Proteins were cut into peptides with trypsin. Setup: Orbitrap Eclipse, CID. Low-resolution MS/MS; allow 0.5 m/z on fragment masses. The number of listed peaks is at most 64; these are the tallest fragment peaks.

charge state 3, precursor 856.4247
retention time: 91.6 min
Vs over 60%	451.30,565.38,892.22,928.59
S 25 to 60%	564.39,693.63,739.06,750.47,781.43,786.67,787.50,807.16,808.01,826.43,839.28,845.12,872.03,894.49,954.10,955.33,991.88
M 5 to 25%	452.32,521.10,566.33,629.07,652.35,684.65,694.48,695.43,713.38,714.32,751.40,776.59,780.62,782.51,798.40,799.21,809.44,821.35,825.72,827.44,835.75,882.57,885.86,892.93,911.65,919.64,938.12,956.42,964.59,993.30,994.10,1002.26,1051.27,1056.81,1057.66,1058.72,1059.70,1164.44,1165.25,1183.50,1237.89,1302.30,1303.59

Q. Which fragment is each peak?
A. y1 (451.30) | y2 (565.38) | y4 (781.43) | y5 (882.57) | y8^2+ (629.07) | y9^2+ (693.63) | y11^2+ (807.16) | y16^2+ (1056.81) | b8 (826.43) | b14^2+ (786.67) | b18^2+ (1002.26) | b7 or b13^2+ (713.38) | y1 M+1 (452.32) | y2 M+1 (566.33) | y4 M+1 (782.51) | b8 M+1 (827.44)

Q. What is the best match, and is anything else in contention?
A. NNNIDAAIENIENM(+15.99)LTSENK(+304.21) 0.99

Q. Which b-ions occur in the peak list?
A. b8, b14 and b18.